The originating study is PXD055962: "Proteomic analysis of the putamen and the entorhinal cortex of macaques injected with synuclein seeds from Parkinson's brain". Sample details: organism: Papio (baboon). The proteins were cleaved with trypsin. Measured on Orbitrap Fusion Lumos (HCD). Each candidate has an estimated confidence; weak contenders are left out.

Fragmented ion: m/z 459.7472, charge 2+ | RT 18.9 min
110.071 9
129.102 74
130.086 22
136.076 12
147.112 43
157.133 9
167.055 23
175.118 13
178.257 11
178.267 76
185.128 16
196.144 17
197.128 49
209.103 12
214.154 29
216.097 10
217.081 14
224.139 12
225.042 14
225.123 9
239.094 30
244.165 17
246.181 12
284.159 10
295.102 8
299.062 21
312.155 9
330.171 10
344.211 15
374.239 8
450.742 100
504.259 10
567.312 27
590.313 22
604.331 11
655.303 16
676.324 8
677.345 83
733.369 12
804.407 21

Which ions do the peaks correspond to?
{"y1": 147.112, "y2": 246.181, "y3": 374.239, "y5": 590.313, "y6": 677.345, "y1-H2O": 129.102, "y1-NH3": 130.086, "y6-H2O++": 330.171, "b2-H2O": 224.139, "b2-NH3": 225.123, "b3-NH3": 312.155, "b6-H2O": 655.303, "a2": 214.154, "precursor-H2O++": 450.742, "int SQ": 216.097, "int SE": 217.081}

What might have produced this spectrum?
QLSESQVK (99%)

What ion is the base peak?
Ion: precursor-H2O++. m/z: 450.742. Corresponds to the whole peptide after loss of water.

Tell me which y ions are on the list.
y1, y2, y3, y5 and y6.

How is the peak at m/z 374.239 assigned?
The signal at m/z 374.239 is annotated y3: the last 3 residues (QVK), charge 1+.